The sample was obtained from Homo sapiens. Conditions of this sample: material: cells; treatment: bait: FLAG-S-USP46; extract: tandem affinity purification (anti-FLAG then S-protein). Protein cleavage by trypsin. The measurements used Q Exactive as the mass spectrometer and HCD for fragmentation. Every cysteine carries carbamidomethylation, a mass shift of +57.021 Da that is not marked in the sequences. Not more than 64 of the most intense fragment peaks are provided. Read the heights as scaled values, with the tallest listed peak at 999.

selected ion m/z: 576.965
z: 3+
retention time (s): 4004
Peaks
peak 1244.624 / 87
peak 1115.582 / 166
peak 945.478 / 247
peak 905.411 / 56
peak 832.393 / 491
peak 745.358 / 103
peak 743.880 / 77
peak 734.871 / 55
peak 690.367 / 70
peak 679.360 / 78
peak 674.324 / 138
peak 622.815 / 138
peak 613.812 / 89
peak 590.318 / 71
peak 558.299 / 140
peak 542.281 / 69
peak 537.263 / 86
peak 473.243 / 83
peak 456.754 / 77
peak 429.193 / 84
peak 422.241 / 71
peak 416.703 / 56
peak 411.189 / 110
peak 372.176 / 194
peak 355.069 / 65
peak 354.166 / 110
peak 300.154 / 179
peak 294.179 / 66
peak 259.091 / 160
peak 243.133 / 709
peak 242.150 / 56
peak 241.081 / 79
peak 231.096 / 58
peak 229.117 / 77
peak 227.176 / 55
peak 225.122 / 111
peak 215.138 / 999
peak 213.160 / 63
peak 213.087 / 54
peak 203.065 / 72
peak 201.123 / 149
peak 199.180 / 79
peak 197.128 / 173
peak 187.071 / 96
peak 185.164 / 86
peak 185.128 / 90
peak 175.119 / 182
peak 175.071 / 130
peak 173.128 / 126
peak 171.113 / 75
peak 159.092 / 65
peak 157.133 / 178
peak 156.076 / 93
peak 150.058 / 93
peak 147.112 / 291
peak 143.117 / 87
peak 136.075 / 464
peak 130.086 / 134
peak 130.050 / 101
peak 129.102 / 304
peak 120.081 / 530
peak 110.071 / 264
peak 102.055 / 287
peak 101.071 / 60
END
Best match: IEEIEGLISAHDQFK
Probability: 99%
PTMs: none | Elemental formula: C77H121N19O26 | Calculated mass: 1727.8730 Da | Bonds covered: 12 of 14 | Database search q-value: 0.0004 | From protein: Alpha-actinin-4 (ACTN4, O43707) | Protein positions: 560-574 | Species: Homo sapiens | Termini: one end was not made by the enzyme | Stretches of unproven order: I1-E2, G6-L7
Identified fragments: 101.071 imm. Q, 102.055 imm. E, 110.071 imm. H, 120.081 imm. F, 129.102 y1-H2O, 130.086 y1-NH3, 143.117 int(GL-CO), 147.112 y1, 171.113 int(GL), 173.128 int(IS-CO), 187.071 int(EG), 199.180 int(LI-CO), 201.123 int(IS), 215.138 a2, 225.122 b2-H2O, 227.176 int(LI), 231.096 int(EE-CO), 241.081 int(EE-H2O), 243.133 b2, 259.091 int(EE), 294.179 y2, 300.154 int(IEG), 354.166 b3-H2O, 372.176 b3, 416.703 y7++, 422.241 y3, 473.243 y8++, 537.263 y4, 558.299 y10++, 613.812 y11-H2O++, 622.815 y11++, 674.324 y5, 679.360 y12++, 734.871 y13-H2O++, 743.880 y13++, 745.358 y6, 832.393 y7, 945.478 y8, 1115.582 y10, 1244.624 y11